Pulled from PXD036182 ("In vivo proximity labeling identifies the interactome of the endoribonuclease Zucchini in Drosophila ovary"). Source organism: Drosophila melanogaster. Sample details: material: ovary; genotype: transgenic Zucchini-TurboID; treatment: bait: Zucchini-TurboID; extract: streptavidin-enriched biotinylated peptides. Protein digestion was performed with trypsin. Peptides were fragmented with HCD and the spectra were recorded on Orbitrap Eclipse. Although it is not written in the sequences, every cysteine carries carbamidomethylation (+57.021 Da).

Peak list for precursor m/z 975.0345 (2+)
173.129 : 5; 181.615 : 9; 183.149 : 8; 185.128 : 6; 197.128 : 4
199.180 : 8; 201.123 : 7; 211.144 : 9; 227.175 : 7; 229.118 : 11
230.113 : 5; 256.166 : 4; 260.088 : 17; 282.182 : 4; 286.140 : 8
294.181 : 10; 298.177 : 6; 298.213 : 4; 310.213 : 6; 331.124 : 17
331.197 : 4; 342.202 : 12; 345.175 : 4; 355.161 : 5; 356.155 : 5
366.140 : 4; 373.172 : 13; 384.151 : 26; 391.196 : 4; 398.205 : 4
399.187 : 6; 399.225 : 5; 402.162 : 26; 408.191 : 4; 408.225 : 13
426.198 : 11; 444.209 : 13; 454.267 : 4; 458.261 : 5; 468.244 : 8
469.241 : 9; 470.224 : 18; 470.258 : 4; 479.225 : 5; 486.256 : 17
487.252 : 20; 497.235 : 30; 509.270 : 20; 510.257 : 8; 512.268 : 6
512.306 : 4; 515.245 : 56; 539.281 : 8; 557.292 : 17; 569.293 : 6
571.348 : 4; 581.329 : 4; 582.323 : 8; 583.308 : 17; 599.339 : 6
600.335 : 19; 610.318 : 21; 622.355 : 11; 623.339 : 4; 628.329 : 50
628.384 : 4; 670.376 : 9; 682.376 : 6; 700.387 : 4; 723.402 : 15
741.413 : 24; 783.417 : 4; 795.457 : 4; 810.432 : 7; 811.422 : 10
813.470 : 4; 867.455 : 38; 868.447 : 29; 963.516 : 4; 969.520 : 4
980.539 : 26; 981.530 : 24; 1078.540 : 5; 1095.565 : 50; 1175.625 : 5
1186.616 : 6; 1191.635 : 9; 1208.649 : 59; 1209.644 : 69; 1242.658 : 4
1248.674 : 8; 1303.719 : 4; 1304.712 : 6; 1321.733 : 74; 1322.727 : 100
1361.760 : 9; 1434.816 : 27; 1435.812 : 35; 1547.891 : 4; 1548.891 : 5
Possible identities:
#1 AASGDLIIIDLGSTLTNFK (0.99)
Modifications: none
Molecular formula: C87H145N21O29
Monoisotopic mass: 1948.0517 Da
Cleavages seen: 14 of 18
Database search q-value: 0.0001
Residues whose order the peaks leave open: A1-S3, G4-D5, F18-K19
Fragment assignments:
ion	m/z
y12 13C	1322.727
y12	1321.733
y11 13C	1209.644
y11	1208.649
b6	515.245
y10	1095.565
b7	628.329
y8	867.455
y13 13C	1435.812
b6-H2O	497.235
y13	1434.816
b5-H2O	384.151
y9	980.539
b5	402.162
b8	741.413
b7-H2O	610.318
a6	487.252
y4	509.270
a7	600.335
int(SGD)	260.088
int(ASGD)	331.124
y6	723.402
int(SGDL)	373.172
y3	408.225
int(DLI)	342.202
int(DL)	229.118
y5	622.355
y2	294.181
y10-H2O^2+	539.281
int(LI-CO)	199.180
int(GDL)	286.140
int(LI)	227.175
int(DL-CO)	201.123
y7	810.432
y12-NH3	1304.712
y14 13C	1548.891
int(GDLI)	399.225
y10-NH3	1078.540
b3	230.113
y14	1547.891
y3-NH3	391.196
y9-NH3	963.516
y12-H2O	1303.719
b10	969.520